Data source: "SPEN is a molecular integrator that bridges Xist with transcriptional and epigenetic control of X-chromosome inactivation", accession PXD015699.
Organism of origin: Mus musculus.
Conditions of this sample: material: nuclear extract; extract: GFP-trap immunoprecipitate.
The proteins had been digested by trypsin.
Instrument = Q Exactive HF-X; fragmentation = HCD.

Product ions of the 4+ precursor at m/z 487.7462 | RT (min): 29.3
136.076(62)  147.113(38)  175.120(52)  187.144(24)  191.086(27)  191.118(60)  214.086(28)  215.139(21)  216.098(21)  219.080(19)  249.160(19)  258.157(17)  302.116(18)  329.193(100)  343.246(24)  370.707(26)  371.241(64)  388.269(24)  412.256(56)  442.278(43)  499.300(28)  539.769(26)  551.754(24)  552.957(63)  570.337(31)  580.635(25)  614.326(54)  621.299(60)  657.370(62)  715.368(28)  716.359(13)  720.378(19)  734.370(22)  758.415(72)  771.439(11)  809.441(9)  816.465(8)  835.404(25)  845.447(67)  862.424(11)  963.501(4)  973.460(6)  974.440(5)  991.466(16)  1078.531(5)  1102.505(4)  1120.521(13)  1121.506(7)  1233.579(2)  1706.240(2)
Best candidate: RTIQDTLEEQNEDKTK (confident, 99%)
Mods: none | Precursor mass error: +0.6 ppm | Explained intensity: 25% | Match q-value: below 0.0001 | Neutral mass: 1946.956 Da | Residues whose order the peaks leave open: R1-T2, N11-T15
Identified fragments:
136.076(62)(n/a)  147.113(38)(y1)  175.120(52)(n/a)  187.144(24)(n/a)  191.086(27)(n/a)  191.118(60)(n/a)  214.086(28)(n/a)  215.139(21)(n/a)  216.098(21)(n/a)  219.080(19)(n/a)  249.160(19)(n/a)  258.157(17)(b2)  302.116(18)(n/a)  329.193(100)(n/a)  343.246(24)(a3)  370.707(26)(n/a)  371.241(64)(b3)  388.269(24)(n/a)  412.256(56)(n/a)  442.278(43)(n/a)  499.300(28)(b4)  539.769(26)(n/a)  551.754(24)(y9-H2O++)  552.957(63)(n/a)  570.337(31)(n/a)  580.635(25)(n/a)  614.326(54)(b5)  621.299(60)(n/a)  657.370(62)(n/a)  715.368(28)(b6)  716.359(13)(y6-H2O)  720.378(19)(n/a)  734.370(22)(y6)  758.415(72)(n/a)  771.439(11)(n/a)  809.441(9)(n/a)  816.465(8)(n/a)  835.404(25)(n/a)  845.447(67)(n/a)  862.424(11)(y7)  963.501(4)(n/a)  973.460(6)(y8-H2O)  974.440(5)(y8-NH3)  991.466(16)(y8)  1078.531(5)(n/a)  1102.505(4)(y9-H2O)  1120.521(13)(y9)  1121.506(7)(n/a)  1233.579(2)(y10)  1706.240(2)(n/a)
Likely co-fragmented peptide: AFYDKDGSRWSK, charge 3, m/z 487.24; its peaks: y6 720.378, y7 835.404, y8 963.501, y9 1078.531